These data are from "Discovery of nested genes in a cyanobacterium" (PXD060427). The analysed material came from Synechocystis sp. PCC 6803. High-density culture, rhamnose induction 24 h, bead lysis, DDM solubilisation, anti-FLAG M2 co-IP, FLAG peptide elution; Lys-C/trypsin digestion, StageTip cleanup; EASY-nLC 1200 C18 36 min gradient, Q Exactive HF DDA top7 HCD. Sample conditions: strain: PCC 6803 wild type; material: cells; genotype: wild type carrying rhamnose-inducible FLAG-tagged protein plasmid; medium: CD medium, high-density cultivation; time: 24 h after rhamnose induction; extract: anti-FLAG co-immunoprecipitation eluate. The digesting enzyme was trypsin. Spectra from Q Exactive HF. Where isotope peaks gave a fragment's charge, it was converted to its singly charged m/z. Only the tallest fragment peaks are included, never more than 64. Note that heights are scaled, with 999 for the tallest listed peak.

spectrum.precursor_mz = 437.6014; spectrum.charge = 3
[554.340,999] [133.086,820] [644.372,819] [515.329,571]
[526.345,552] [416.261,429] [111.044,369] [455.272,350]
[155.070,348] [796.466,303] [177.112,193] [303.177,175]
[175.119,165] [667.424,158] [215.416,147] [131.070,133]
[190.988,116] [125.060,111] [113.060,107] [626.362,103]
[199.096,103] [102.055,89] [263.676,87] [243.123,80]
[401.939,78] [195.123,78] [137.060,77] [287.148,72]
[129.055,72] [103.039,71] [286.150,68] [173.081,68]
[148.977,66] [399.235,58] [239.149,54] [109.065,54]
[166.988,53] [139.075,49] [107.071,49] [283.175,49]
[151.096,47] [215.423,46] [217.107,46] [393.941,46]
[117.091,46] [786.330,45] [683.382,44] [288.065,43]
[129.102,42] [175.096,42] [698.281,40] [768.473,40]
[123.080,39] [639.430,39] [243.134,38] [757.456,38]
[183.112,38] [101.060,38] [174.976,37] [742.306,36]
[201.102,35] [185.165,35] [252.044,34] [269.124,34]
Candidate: LRVGQLTGTIPR (75%); alternatively none of these (25%)
Explained peaks: 175.119 = y(1), 526.345 = a(5), 554.340 = b(5), 626.362 = y(6)-H2O, 639.430 = a(6), 644.372 = y(6), 667.424 = b(6), 757.456 = y(7), 768.473 = b(7)